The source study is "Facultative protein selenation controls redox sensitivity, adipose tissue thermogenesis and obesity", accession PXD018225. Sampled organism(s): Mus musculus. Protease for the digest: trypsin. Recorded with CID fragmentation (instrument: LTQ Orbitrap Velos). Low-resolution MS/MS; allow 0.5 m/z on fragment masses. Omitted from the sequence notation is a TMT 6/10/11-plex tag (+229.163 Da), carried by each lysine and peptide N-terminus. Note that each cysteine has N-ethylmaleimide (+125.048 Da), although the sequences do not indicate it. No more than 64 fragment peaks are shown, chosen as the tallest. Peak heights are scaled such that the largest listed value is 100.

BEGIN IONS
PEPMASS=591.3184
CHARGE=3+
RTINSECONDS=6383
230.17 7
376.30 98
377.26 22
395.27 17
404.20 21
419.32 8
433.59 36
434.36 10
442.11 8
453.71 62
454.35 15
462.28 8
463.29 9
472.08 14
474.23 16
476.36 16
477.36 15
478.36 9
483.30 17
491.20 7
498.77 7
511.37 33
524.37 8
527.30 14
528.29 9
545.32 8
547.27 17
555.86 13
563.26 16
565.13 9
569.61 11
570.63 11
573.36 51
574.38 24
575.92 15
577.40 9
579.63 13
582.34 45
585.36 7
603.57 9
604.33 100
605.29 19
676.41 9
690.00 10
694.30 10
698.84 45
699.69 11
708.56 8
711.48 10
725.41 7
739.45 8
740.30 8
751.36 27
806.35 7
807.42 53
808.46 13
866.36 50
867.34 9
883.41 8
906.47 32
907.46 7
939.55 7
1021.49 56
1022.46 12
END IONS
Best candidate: TFESLVDFCK
Match confidence: high, 99%
Other possibilities: none close
Modifications: only the fixed ones; Elemental formula: C76[13C]8H128N14[15N]2O23S; Monoisotopic mass: 1770.9268 Da; Mass error: +3.7 ppm; Bonds covered: 6 of 9; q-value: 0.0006; Protein's organism: Mus musculus; Measured neutral mass: 1770.933 Da; Order not fixed by the main ion series: T1-S4
Assignments:
* 376.30 = y1
* 604.33 = y2
* 751.36 = y3
* 866.36 = y4
* 433.59 = y4++
* 483.30 = y5++
* 694.30 = b4
* 807.42 = b5
* 404.20 = b5++
* 906.47 = b6
* 453.71 = b6++
* 1021.49 = b7
* 511.37 = b7++
* 698.84 = b9++
* 676.41 = b4-H2O
* 395.27 = b5-H2O++
* 575.92 = b8-H2O++
* 690.00 = b9-H2O++
* 377.26 = y1 isotope
* 605.29 = y2 isotope
* 808.46 = b5 isotope
* 867.34 = y4 isotope
* 907.46 = b6 isotope
* 1022.46 = b7 isotope